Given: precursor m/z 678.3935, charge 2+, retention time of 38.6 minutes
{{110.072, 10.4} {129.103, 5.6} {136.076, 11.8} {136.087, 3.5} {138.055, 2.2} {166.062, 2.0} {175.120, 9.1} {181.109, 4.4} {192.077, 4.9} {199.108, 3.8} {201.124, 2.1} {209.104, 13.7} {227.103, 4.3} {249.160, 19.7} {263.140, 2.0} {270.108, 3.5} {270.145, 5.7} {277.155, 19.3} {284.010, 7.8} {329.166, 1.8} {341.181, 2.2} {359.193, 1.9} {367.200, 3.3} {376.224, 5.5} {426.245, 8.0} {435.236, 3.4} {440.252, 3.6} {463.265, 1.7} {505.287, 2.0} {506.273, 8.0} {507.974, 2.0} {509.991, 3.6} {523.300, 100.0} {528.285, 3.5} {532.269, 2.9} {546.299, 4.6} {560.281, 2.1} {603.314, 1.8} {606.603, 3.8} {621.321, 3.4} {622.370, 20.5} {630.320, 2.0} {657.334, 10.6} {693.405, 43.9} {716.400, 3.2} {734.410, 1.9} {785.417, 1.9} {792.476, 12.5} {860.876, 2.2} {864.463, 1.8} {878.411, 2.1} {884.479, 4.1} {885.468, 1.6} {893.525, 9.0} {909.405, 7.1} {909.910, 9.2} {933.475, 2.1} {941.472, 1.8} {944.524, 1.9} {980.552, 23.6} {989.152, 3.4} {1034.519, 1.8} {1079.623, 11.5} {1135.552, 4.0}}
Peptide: IYVSTVAVPPPGR (secure, 99%)
Formula: C63H102N16O17; Monoisotopic mass: 1354.7609 Da; Cleavages seen: 9 of 12; Protein's organism: Homo sapiens; Observed mass: 1354.772 Da
Matched peaks:
{{110.072, 10.4}[?] {129.103, 5.6}[?] {136.076, 11.8}[immonium Y] {136.087, 3.5}[?] {138.055, 2.2}[?] {166.062, 2.0}[?] {175.120, 9.1}[y1] {181.109, 4.4}[?] {192.077, 4.9}[?] {199.108, 3.8}[?] {201.124, 2.1}[internal TV] {209.104, 13.7}[?] {227.103, 4.3}[?] {249.160, 19.7}[a2] {263.140, 2.0}[internal YV] {270.108, 3.5}[?] {270.145, 5.7}[?] {277.155, 19.3}[b2] {284.010, 7.8}[?] {329.166, 1.8}[?] {341.181, 2.2}[?] {359.193, 1.9}[internal STVA] {367.200, 3.3}[?] {376.224, 5.5}[b3] {426.245, 8.0}[y4] {435.236, 3.4}[?] {440.252, 3.6}[?] {463.265, 1.7}[?] {505.287, 2.0}[?] {506.273, 8.0}[y5-17] {507.974, 2.0}[?] {509.991, 3.6}[?] {523.300, 100.0}[y5] {528.285, 3.5}[?] {532.269, 2.9}[?] {546.299, 4.6}[b5-18] {560.281, 2.1}[?] {603.314, 1.8}[?] {606.603, 3.8}[?] {621.321, 3.4}[?] {622.370, 20.5}[y6] {630.320, 2.0}[?] {657.334, 10.6}[?] {693.405, 43.9}[y7] {716.400, 3.2}[b7-18] {734.410, 1.9}[b7] {785.417, 1.9}[?] {792.476, 12.5}[y8] {860.876, 2.2}[?] {864.463, 1.8}[?] {878.411, 2.1}[?] {884.479, 4.1}[?] {885.468, 1.6}[?] {893.525, 9.0}[y9] {909.405, 7.1}[?] {909.910, 9.2}[?] {933.475, 2.1}[?] {941.472, 1.8}[?] {944.524, 1.9}[?] {980.552, 23.6}[y10] {989.152, 3.4}[?] {1034.519, 1.8}[?] {1079.623, 11.5}[y11] {1135.552, 4.0}[?]}

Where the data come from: The sample was obtained from Homo sapiens. Precursors were fragmented using HCD.